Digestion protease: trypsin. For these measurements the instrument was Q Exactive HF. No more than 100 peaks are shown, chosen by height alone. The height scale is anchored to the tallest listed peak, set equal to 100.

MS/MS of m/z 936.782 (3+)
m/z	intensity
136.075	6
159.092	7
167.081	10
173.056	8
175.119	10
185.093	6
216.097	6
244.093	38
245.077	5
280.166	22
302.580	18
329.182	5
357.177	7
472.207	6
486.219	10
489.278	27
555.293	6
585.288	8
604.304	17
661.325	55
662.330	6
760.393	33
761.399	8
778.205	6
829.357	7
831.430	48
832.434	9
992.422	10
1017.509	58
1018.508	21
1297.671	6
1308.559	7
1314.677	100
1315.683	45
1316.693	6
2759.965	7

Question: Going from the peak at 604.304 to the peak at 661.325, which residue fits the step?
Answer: Gap of 57.021 observed, consistent with residue mass 57.021 for glycine (G).

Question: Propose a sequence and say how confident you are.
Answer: DGAIEVDEYSQTSVPSIWAVGDVTNR [99%]

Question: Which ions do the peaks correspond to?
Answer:
- 1314.677: y12
- 1017.509: y9
- 661.325: y6
- 831.430: y8
- 1315.683: y12 iso1
- 244.093: b3
- 760.393: y7
- 489.278: y4
- 1018.508: y9 iso1
- 604.304: y5
- 175.119: y1
- 992.422: b9
- 167.081: PS-H2O internal
- 486.219: b5
- 832.434: y8 iso1
- 173.056: b2
- 761.399: y7 iso1
- 585.288: b6
- 1308.559: b12
- 159.092: immonium W
- 829.357: b8
- 357.177: b4
- 662.330: y6 iso1
- 185.093: PS internal
- 555.293: PSIWA internal
- 1316.693: y12 iso2
- 136.075: immonium Y
- 216.097: a3
- 329.182: a4
- 245.077: DE internal

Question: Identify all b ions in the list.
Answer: b2, b3, b4, b5, b6, b8, b9 and b12.